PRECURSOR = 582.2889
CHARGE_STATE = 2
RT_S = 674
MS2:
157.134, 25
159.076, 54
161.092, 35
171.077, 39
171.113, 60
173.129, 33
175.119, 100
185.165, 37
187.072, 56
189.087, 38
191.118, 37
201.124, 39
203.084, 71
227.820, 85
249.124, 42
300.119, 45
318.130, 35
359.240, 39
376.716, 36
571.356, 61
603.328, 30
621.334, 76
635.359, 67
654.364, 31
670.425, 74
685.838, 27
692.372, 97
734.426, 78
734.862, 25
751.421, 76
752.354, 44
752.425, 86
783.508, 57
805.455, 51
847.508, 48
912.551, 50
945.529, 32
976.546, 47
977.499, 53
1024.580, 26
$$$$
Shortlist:
1) GEGDLAFDLAR	high
Calculated mass: 1162.5619 Da
Bond coverage: 6 of 10
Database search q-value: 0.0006
Order taken from the database: G1-E2, G3-D4, F7-D8, L9-A10
What each peak is:
a2	159.076
y1	175.119
b2	187.072
y3	359.240
y5-H2O	603.328
y5	621.334
y6	692.372
y7	805.455
y9	977.499

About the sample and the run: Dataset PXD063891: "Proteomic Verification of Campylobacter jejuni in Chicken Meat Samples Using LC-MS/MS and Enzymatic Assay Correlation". Bacterial colonies isolated from retail chicken meat, screened with a chromogenic hippuricase assay for Campylobacter jejuni, were analysed by shotgun proteomics to verify species identity. Isolates with both positive and negative enzymatic results were included. Recorded for this sample: material: bacterial colonies isolated from retail chicken meat; medium: selective agar, microaerobic, 37 °C; extract: whole-cell lysate, in-gel trypsin digest. Cleaved with trypsin. Mass spectrometer used: Orbitrap Exploris 240.